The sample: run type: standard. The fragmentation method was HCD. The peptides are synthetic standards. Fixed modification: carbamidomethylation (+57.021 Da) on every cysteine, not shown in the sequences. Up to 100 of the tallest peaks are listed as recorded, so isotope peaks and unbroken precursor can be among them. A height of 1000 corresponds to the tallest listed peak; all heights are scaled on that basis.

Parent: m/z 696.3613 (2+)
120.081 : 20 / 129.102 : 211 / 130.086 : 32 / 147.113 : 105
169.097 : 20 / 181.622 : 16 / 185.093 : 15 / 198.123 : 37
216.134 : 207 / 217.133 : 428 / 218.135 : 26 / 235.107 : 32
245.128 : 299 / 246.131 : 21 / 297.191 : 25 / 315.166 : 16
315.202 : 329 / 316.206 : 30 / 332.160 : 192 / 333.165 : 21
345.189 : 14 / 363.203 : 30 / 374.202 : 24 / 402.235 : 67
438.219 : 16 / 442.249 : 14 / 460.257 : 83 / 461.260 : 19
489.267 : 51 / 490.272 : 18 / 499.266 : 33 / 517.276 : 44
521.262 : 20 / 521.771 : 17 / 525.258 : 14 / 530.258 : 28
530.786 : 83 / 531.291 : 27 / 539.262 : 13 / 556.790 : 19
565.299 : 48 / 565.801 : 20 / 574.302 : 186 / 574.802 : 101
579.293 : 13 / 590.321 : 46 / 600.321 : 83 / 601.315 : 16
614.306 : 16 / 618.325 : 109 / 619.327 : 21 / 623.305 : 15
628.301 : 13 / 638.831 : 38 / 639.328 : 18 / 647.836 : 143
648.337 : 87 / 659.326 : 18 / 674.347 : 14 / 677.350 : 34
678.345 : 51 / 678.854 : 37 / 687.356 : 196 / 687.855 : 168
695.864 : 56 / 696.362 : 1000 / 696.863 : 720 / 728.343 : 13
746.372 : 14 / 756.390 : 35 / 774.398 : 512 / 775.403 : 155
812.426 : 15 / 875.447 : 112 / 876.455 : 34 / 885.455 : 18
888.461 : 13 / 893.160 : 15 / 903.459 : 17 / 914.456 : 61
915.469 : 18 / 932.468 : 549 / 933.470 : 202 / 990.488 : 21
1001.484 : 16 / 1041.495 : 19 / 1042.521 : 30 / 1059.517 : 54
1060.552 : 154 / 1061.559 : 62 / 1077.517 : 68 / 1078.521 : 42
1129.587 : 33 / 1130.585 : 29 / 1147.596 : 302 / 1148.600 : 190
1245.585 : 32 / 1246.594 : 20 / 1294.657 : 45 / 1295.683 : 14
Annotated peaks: 147.113 y1, 315.202 y3, 402.235 y4, 489.267 y5, 677.350 y7, 774.398 y8, 875.447 y9, 932.468 y10, 530.786 y11 2+, 1147.596 y12, 574.302 y12 2+, 1294.657 y13, 647.836 y13 2+, 245.128 b2, 332.160 b3, 460.257 b4, 517.276 b5, 618.325 b6, 903.459 b9, 990.488 b10, 1077.517 b11, 539.262 b11 2+, 623.305 b13 2+, 129.102 y1-H2O, 130.086 y1-NH3, 297.191 y3-H2O, 756.390 y8-H2O, 914.456 y10-H2O, 1129.587 y12-H2O, 565.299 y12-H2O 2+, 638.831 y13-H2O 2+, 442.249 b4-H2O, 499.266 b5-H2O, 1059.517 b11-H2O, 530.258 b11-H2O 2+, 614.306 b13-H2O 2+, 217.133 a2, 687.356 prec-H2O 2+, 696.362 prec 2+, 169.097 int PA, 185.093 int PS, 198.123 int SK-H2O, 216.134 int SK, 235.107 int FS, 345.189 int FSK-H2O, 363.203 int FSK, 374.202 int SKGT, 120.081 immonium F, 218.135 a2 13C, 246.131 b2 13C, 316.206 y3 13C, 333.165 b3 13C, 461.260 b4 13C, 490.272 y5 13C, 531.291 y11 2+ 13C, 565.801 y12-H2O 2+ 13C, 574.802 y12 2+ 13C, 619.327 b6 13C, 639.328 y13-H2O 2+ 13C, 648.337 y13 2+ 13C, 687.855 prec-H2O 2+ 13C, 696.863 prec 2+ 13C, 775.403 y8 13C, 876.455 y9 13C, 933.470 y10 13C, 1078.521 b11 13C, 1130.585 y12-H2O 13C, 1148.600 y12 13C
Best candidate: PFSKGTPSTSSPAK (near certain, 99%)
Modifications: none
Formula: C61H98N16O21
Precursor mass error: -0.9 ppm
Neutral mass: 1390.708 Da
Residues whose order the peaks leave open: S8-T9, P12-A13